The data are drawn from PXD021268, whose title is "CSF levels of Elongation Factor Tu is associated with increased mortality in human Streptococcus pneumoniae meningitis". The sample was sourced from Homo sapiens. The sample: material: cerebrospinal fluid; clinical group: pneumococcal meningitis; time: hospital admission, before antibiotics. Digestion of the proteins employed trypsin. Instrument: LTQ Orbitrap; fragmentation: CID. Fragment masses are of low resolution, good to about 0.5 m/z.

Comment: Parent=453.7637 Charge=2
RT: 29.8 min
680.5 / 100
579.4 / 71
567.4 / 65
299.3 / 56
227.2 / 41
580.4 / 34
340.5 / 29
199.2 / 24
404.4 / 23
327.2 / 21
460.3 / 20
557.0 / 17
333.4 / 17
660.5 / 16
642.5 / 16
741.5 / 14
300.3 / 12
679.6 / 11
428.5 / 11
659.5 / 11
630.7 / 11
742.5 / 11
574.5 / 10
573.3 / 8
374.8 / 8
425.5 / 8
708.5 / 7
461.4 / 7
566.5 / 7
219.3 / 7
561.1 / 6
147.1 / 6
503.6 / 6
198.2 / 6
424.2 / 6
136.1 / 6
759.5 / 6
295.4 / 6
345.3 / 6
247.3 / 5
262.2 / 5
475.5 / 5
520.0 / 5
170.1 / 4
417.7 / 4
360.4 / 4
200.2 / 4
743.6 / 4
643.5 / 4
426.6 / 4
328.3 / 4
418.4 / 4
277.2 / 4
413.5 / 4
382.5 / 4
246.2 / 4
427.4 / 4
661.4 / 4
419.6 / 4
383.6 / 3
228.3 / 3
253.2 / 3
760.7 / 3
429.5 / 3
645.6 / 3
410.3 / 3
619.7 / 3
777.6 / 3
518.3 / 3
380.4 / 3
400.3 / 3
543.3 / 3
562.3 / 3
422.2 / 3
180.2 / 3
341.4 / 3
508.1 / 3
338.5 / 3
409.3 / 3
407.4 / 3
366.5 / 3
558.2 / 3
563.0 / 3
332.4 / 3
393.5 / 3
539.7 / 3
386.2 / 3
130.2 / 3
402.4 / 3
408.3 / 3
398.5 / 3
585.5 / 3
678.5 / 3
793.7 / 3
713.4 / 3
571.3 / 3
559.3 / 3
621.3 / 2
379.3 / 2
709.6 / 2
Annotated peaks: {"y5": 680.5, "y4": 567.4, "b2": 227.2, "a2": 199.2, "y2": 333.4, "b5": 574.5, "y1-NH3": 130.2}
Sequences that fit:
#1 LLLSFWK	0.80
Measured neutral mass: 905.513 Da